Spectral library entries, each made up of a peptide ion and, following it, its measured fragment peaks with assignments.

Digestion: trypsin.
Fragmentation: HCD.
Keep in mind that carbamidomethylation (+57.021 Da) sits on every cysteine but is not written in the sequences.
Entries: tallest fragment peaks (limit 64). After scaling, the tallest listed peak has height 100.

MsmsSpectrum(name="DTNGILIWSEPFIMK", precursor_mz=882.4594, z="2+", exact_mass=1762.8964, mzs=[1550.7858,1289.6199,1263.6826,1152.6190,1150.6005,1037.5122,908.4827,851.4319,848.3843,764.4036,760.3713,746.3917,742.3567,733.3639,682.3778,635.3589,614.3141,597.2920,596.3030,586.3196,569.2967,556.2782,501.2315,489.2537,484.2071,483.2190,473.2381,456.2081,455.2270,438.2008,398.2407,391.2374,388.1464,385.1523,371.1215,370.1357,369.1787,358.2119,341.1824,331.1256,330.2183,313.1144,285.1559,278.1530,273.1197,272.1730,257.0881,245.1287,240.1344,235.1080,229.1190,217.1340,217.0820,216.0987,207.1133,199.0719,189.0876,175.1194,172.0717,159.0917,147.1128,136.0760,130.0867,129.1024], intensities=[8,9,45,12,32,64,15,28,7,10,7,10,7,9,7,87,16,17,9,8,12,8,26,12,13,10,24,28,9,10,7,13,100,7,8,18,9,27,14,8,6,9,26,21,10,19,19,32,7,24,8,16,17,7,44,9,7,8,17,15,14,9,7,10], label=["","","y10","","y9","y8","","y7","","y6","","y6-H2O","","","","y5","b6","b6-NH3","b6-H2O","a6","","","b5","internal PFIM","b5-NH3","b5-H2O","a5","","","","internal NGIL","y3","b4","","b4-NH3","b4-H2O","","internal PFI","","b3","","b3-H2O","internal NGI","y2","internal TNG","","","internal PF","","","","internal PF-CO","b2","internal TN","","b2-H2O","a2","","internal NG","imm(W)","y1","","y1-NH3","y1-H2O"])
Probability correct: 99%

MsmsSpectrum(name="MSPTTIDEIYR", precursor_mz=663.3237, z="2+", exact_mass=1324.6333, mzs=[1111.6519,1110.6661,1107.5702,1092.5226,1020.4947,1010.5133,998.5668,997.5739,995.4751,946.4855,945.4811,935.4941,909.4668,884.4848,883.3630,882.3878,813.4489,808.4224,807.4363,722.3561,708.3751,695.3369,580.3110,564.2915,554.2874,546.7664,483.3113,414.2133,371.1742,326.2442,301.1299,288.1348,282.1461,265.1176,260.1064,247.1075,237.1226,235.1077,213.1600,211.1445,207.1131,201.1229,199.1805,199.1079,191.0849,187.1447,185.1650,183.1494,175.1194,175.0897,171.1130,169.0975,147.1128,146.0635,141.1023,136.0759,130.0867,129.1026,127.0867,120.0812,110.0718,104.0535,102.0559,101.0716], intensities=[11,9,20,27,10,27,13,12,17,14,9,9,44,24,17,71,9,24,13,29,11,25,18,9,19,26,14,13,9,9,16,9,10,9,16,11,10,11,41,26,33,9,10,17,16,10,30,71,41,9,23,12,22,16,17,100,13,20,11,41,36,32,11,22], label=["","","y9","","","y8","","","","","","","y7","","","","","y6","","","","y5","y4","","y9^2","","","","","","","a3","","","","","","","","","","","","","a2","","","","y1","","","","","","","imm(Y)","","","","","","imm(M)","imm(E)",""])
Probability correct: 99%